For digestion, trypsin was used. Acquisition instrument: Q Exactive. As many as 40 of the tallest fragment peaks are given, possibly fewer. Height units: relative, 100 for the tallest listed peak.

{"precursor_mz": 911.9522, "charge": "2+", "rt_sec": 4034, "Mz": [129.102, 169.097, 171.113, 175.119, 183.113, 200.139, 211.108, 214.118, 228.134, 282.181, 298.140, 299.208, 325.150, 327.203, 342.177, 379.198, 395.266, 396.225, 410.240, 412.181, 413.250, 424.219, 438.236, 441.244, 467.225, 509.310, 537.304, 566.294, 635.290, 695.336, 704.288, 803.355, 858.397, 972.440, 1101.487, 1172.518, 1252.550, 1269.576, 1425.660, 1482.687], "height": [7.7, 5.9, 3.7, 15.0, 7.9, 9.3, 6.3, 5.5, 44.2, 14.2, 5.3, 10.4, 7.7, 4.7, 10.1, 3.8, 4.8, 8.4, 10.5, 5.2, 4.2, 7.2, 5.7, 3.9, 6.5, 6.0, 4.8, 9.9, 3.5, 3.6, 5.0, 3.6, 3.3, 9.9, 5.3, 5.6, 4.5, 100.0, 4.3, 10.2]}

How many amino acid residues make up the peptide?
A total of 16 residues.

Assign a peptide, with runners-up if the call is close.
LNLGGVPAENYEVYER, high, 99%

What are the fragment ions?
169.10,int. PA
171.11,int. LG
175.12,y1
200.14,a2
211.11,b2-NH3
214.12,int. GGV
228.13,b2
298.14,int. PAE
327.20,int. LGGV
342.18,int. NLGG
412.18,int. PAEN
438.24,b5-NH3
467.23,y3
537.30,b6-NH3
566.29,y4
635.29,y10 2+
695.34,y5
704.29,int. PAENYE
858.40,y6
972.44,y7
1101.49,y8
1172.52,y9
1252.55,y10-NH3
1269.58,y10
1425.66,y12
1482.69,y13